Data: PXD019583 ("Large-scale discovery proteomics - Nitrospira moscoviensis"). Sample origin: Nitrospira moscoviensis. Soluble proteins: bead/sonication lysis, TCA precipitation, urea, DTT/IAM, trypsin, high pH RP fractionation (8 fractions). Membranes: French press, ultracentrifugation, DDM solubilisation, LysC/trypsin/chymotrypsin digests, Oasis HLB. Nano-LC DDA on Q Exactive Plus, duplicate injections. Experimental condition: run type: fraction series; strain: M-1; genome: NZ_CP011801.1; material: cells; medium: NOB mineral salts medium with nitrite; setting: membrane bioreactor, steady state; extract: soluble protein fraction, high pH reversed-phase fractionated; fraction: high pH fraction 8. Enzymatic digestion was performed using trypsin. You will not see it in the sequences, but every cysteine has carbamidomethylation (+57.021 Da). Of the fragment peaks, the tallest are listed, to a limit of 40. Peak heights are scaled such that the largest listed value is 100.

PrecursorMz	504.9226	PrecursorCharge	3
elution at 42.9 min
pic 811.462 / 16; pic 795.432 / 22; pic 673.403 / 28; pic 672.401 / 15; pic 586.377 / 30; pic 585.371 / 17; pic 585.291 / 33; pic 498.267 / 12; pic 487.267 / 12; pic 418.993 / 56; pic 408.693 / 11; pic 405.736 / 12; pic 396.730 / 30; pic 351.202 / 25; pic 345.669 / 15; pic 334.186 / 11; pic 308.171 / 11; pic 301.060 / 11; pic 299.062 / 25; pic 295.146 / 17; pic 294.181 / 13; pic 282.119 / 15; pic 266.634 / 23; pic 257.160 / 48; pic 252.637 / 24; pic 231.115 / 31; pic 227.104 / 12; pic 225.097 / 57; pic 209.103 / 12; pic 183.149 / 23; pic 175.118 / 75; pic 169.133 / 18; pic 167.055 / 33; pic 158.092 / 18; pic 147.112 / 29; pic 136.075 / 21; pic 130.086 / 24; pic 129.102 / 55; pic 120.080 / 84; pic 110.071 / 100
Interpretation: SHGIHGEPISFGFK, probability 99%
Modifications: none; Molecular formula: C70H101N19O19; Precursor error: -4.1 ppm; Share of listed intensity explained: 43%; From protein: Adenylosuccinate lyase (purB, A0A0K2G9V1); Order not shown by the fragments: S1-H2, I4-H5, P8-S10
Fragment ions: y1 at 147.112, y2 at 294.181, y3 at 351.202, y4 at 498.267, y7 at 795.432, b2 at 225.097, b3 at 282.119, b5^2+ at 266.634, b6^2+ at 295.146, y1-18 at 129.102, y1-17 at 130.086, int. HGI at 308.171, imm H at 110.071, imm F at 120.080